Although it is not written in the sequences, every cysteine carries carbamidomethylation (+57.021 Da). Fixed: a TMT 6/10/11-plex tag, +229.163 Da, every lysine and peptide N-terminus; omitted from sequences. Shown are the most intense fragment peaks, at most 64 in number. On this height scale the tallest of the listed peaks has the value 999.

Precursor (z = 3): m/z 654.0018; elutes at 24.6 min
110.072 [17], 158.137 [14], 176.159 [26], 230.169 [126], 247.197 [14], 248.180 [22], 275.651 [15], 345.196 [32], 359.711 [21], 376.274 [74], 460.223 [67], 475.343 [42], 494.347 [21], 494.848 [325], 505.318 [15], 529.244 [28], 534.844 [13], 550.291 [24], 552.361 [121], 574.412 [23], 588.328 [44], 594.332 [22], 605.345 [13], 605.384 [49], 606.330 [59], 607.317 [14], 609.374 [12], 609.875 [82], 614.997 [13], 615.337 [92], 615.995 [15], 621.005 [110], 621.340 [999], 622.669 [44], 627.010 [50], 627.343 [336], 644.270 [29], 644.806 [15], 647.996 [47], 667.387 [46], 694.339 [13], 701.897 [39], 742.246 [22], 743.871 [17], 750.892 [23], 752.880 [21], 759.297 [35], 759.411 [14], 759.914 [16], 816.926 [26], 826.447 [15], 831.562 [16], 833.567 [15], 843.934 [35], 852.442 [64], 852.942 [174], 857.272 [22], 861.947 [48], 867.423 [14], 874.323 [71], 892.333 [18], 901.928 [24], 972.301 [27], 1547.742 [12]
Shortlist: {"DDS[Phospho]DDDGKVVK": "near certain"}
PTMs: phosphorylation on S3; Error: +1.5 ppm; Bonds covered: 9 of 10; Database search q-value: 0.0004; Source protein: Nuclear ubiquitous casein and cyclin-dependent kinase substrate 1b (nucks1b, A6H8R5); Position in protein: 97-107; Protein's organism: Danio rerio; Observed mass: 1958.984 Da
What each peak is:
tag ion 230.169
b1 345.196
y1 376.274
b2 460.223
y2 475.343
y5^2 494.848
b3-H3PO4 529.244
y6^2 552.361
y3 574.412
y7^2 609.875
prec-H3PO4^3 621.340
b4-H3PO4 644.270
b8-H3PO4^2 644.806
prec-H2O^3 647.996
y8^2 667.387
b9-H3PO4^2 694.339
y9-H3PO4^2 701.897
b4 742.246
b10-H3PO4^2 743.871
y9^2 750.892
b5-H3PO4 759.297
y10-H3PO4^2 759.411
y10-H3PO4^2+i 759.914
b5 857.272
b6-H3PO4 874.323
b6 972.301

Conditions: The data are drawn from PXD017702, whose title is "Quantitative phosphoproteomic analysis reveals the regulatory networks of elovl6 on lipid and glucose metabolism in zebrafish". Organism of origin: Danio rerio. Experimental condition: material: liver; extract: IMAC phosphopeptide enrichment; tmt mix: wild type and elovl6 knockout livers. Peptides were generated by digestion with trypsin. MS instrument: Q Exactive Plus | fragmentation: HCD.